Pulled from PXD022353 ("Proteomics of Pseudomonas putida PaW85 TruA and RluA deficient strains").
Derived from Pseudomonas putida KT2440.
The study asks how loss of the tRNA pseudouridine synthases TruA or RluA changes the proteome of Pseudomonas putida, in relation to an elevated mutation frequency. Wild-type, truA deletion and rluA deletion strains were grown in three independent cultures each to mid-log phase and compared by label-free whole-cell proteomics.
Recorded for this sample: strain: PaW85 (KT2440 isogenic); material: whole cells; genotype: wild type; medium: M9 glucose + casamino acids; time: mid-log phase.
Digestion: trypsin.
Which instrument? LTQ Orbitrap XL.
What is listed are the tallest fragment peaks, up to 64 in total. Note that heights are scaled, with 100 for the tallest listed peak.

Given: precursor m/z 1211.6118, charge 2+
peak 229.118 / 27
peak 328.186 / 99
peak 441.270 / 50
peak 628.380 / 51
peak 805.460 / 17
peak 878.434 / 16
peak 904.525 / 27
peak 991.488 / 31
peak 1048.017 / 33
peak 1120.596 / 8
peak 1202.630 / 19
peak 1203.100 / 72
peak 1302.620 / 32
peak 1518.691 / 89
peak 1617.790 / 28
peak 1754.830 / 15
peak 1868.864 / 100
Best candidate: DLVIIGGHVTDNESTNEPSGVIR
Probability: 90%
Other possibilities: none close
Modified residues: none
Precursor error: -1.9 ppm
Organism: Pseudomonas putida
Residues whose order the peaks leave open: D1-L2, T10-D11, N12-E17, P18-R23
Fragment ions:
m/z 229.118: b_2
m/z 328.186: b_3
m/z 441.270: b_4
m/z 628.380: y_6
m/z 805.460: b_8
m/z 904.525: b_9
m/z 991.488: y_19^2+
m/z 1048.017: y_20^2+
m/z 1120.596: b_11
m/z 1202.630: precursor-H2O^2+
m/z 1203.100: precursor-NH3^2+
m/z 1302.620: y_12
m/z 1518.691: y_14
m/z 1617.790: y_15
m/z 1754.830: y_16
m/z 1868.864: y_18